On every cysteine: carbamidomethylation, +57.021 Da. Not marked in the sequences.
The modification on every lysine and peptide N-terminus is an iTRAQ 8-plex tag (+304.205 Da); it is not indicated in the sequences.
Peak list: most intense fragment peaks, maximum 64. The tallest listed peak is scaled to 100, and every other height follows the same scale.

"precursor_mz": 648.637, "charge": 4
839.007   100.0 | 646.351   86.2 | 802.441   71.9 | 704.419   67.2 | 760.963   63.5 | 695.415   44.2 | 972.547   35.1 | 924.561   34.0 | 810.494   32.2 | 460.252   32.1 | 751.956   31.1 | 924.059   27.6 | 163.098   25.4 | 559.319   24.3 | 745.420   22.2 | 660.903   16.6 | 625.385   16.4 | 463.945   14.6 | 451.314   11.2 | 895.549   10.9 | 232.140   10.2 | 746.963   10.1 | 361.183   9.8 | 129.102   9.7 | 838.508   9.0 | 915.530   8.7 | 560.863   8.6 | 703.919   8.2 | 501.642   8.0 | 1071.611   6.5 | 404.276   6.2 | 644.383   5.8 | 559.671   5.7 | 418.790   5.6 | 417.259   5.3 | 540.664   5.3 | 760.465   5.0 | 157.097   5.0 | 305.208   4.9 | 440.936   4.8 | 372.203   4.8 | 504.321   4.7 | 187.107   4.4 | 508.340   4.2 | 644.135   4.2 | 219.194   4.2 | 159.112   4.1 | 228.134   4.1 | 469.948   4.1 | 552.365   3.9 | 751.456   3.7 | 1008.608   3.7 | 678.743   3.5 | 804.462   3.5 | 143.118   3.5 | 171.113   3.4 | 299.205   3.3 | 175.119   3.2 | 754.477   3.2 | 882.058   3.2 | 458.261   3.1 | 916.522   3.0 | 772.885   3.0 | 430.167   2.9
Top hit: VKGNLEASLVGLGVSVVEGR
Conf.: confident
PTMs: only the fixed ones
Formula: C100[13C]14H199N31[15N]2O34
Intensity explained: 84%
Bonds covered: 18 of 19
Neutral mass: 2590.519 Da
Residues whose order the peaks leave open: G3-N4
Fragment annotation: int(VG-CO) = 129.102, int(GL-CO) = 143.118, int(VG) = 157.097, int(VS-CO) = 159.112, int(GL) = 171.113, y(1) = 175.119, int(VS) = 187.107, int(NL) = 228.134, y(2) = 232.140, y(3) = 361.183, b(1) = 404.276, b(2)++ = 418.790, y(9)++ = 458.261, y(4) = 460.252, b(4)++ = 504.321, b(5)-NH3++ = 552.365, y(5) = 559.319, b(5)++ = 560.863, b(6)++ = 625.385, precursor-H2O++++ = 644.135, precursor-NH3++++ = 644.383, y(6) = 646.351, b(7)++ = 660.903, b(8)-H2O++ = 695.415, b(8)++ = 704.419, y(7) = 745.420, b(9)-H2O++ = 751.956, b(9)++ = 760.963, y(8) = 802.441, b(10)++ = 810.494, b(11)++ = 839.007, b(12)++ = 895.549, y(9) = 915.530, b(13)++ = 924.059, b(13)++ isotope = 924.561, y(10) = 972.547, b(15)-NH3++ = 1008.608, y(11) = 1071.611

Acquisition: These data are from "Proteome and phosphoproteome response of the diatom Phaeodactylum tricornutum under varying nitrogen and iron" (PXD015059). Material from Phaeodactylum tricornutum was analysed. Experimental condition: material: cells. Protein digestion was performed with trypsin. The instrument was LTQ Orbitrap Velos.